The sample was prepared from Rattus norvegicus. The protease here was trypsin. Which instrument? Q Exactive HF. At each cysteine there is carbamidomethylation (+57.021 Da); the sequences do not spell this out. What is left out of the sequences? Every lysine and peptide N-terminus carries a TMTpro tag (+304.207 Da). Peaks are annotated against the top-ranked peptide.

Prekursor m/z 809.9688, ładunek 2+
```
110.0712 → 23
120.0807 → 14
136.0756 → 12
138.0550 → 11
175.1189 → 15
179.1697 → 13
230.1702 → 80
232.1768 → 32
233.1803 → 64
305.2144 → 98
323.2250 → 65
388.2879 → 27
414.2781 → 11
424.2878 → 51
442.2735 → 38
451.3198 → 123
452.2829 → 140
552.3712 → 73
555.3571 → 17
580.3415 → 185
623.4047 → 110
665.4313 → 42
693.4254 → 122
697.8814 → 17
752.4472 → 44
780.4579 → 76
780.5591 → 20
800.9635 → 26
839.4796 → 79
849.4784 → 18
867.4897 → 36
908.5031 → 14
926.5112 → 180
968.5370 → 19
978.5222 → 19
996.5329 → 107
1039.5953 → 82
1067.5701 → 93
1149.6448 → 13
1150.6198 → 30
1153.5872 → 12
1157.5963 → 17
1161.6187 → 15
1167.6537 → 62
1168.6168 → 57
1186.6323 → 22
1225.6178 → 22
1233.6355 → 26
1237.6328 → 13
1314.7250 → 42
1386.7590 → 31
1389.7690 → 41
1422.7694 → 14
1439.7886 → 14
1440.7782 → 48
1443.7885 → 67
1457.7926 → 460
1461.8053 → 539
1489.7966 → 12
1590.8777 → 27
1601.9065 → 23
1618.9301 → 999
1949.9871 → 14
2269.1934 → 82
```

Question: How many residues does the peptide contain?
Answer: A total of 9 residues.

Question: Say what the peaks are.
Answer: {"120.0807": "F immonium", "305.2144": "tag ion", "424.2878": "a(1)", "451.3198": "y(1)", "452.2829": "b(1)", "552.3712": "y(2)", "580.3415": "b(2)", "623.4047": "y(3)", "665.4313": "a(3)", "693.4254": "b(3)", "752.4472": "y(4)", "780.4579": "b(4)", "800.9635": "prec-H2O++", "839.4796": "y(5)", "849.4784": "b(5)-H2O", "867.4897": "b(5)", "908.5031": "y(6)-H2O", "926.5112": "y(6)", "968.5370": "a(6)", "978.5222": "b(6)-H2O", "996.5329": "b(6)", "1039.5953": "y(7)", "1067.5701": "b(7)", "1149.6448": "y(8)-H2O", "1167.6537": "y(8)", "1168.6168": "b(8)", "1618.9301": "prec"}

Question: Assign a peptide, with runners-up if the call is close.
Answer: FQISSEATK, confident

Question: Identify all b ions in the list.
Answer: b1, b2, b3, b4, b5, b6, b7 and b8.

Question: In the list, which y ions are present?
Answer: y1, y2, y3, y4, y5, y6, y7 and y8.

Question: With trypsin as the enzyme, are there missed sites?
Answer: None.